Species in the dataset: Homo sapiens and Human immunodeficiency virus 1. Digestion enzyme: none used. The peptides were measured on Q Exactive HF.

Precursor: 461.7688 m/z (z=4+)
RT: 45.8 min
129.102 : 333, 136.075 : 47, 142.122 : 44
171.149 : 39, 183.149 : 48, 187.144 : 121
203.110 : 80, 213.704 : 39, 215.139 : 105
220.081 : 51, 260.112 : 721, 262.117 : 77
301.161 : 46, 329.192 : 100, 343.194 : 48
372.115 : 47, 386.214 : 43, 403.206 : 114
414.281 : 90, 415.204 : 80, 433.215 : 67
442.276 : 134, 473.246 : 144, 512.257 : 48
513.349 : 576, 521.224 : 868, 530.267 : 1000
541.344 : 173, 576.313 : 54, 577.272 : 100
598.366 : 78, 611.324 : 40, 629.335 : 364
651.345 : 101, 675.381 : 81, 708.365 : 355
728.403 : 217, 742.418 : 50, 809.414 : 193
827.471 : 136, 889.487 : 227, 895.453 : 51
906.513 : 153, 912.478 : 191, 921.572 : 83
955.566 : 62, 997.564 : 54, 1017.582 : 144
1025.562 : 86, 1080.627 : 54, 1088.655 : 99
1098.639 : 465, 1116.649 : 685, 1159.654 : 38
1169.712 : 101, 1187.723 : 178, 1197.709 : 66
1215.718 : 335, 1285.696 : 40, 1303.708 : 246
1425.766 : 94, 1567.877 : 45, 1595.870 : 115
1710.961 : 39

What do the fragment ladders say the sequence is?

The uncharged mass of the precursor at m/z 461.7688 (4+) is 1843.046 Da.

y ions in order from the C-terminus, measured from water plus a proton (19.018):
y ion 386.214: +367.196 = an unassigned stretch
y ion 473.246: +87.032 = S
y ion 530.267: +57.021 = G
y ion 629.335: +99.068 = V
y ion 728.403: +99.068 = V
y ion 827.471: +99.068 = V
y ion 955.566: +128.095 = K
y ion 1159.654: +204.088 = tentatively F + G, order unknown
y ion 1303.708: +144.054 = tentatively G + S, order unknown
What remains between the final y ion and the whole peptide (MH+)? 540.35 = an unassigned stretch

b series, N-terminal end first, starting from the mass of a proton (1.007):
b ion 329.192: +328.185 = an unassigned stretch
b ion 442.276: +113.084 = L/I
b ion 541.344: +99.068 = V
b ion 598.366: +57.022 = G
b ion 742.418: +144.052 = tentatively G + S, order unknown
b ion 889.487: +147.069 = F
b ion 1017.582: +128.095 = K
b ion 1116.649: +99.067 = V
b ion 1215.718: +99.069 = V

Joining the ladders at b 598.366 and y 1159.654: 87.04 = S
Joining the ladders at b 742.418 and y 1159.654: 57.01 = G

Together the steps give [gap 328.185]LVGSGFKVVVGS[gap 367.196], with each open stretch written as its mass. L stands for leucine or isoleucine, which have the same mass.

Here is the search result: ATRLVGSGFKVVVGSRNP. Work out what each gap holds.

ATR accounts for the 328.185 gap (calc. 328.186).
RNP accounts for the 367.196 gap (calc. 367.197).
Whole peptide: calculated 1843.043 Da, measured 1843.046.

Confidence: almost certain
Fragment ions:
m/z 301.161: int(GSR)
m/z 329.192: b3
m/z 343.194: int(VVGS)
m/z 386.214: y3
m/z 414.281: a4
m/z 415.204: int(GSRN)
m/z 442.276: b4
m/z 473.246: y4
m/z 512.257: y5-H2O
m/z 513.349: a5
m/z 530.267: y5
m/z 541.344: b5
m/z 598.366: b6
m/z 611.324: y6-H2O
m/z 629.335: y6
m/z 728.403: y7
m/z 742.418: b8
m/z 827.471: y8
m/z 889.487: b9
m/z 955.566: y9
m/z 1017.582: b10
m/z 1088.655: a11
m/z 1098.639: b11-H2O
m/z 1116.649: b11
m/z 1159.654: y11
m/z 1187.723: a12
m/z 1197.709: b12-H2O
m/z 1215.718: b12
m/z 1285.696: y13-H2O
m/z 1303.708: y13
m/z 1710.961: b17-H2O